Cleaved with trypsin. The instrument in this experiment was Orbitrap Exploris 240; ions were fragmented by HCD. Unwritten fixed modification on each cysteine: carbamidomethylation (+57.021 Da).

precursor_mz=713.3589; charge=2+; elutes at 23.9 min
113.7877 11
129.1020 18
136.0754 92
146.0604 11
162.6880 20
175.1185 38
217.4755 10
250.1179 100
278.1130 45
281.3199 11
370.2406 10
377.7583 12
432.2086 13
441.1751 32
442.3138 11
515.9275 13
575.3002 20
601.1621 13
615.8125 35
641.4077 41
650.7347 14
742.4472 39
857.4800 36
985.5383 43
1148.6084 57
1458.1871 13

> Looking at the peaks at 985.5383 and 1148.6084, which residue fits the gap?
The step is 163.0701; tyrosine (Y) has residue mass 163.0633 and matches it.

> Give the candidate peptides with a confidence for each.
NYYQDTPKQIR [99%]

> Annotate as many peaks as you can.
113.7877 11 ?
129.1020 18 ?
136.0754 92 immonium Y
146.0604 11 ?
162.6880 20 ?
175.1185 38 y1
217.4755 10 ?
250.1179 100 a2
278.1130 45 b2
281.3199 11 ?
370.2406 10 int. KQI
377.7583 12 ?
432.2086 13 ?
441.1751 32 b3
442.3138 11 ?
515.9275 13 ?
575.3002 20 ?
601.1621 13 ?
615.8125 35 ?
641.4077 41 y5
650.7347 14 ?
742.4472 39 y6
857.4800 36 y7
985.5383 43 y8
1148.6084 57 y9
1458.1871 13 ?

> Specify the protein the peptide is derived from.
Nucleolar protein 16 (NOP16, Q9Y3C1), residues 139 to 149.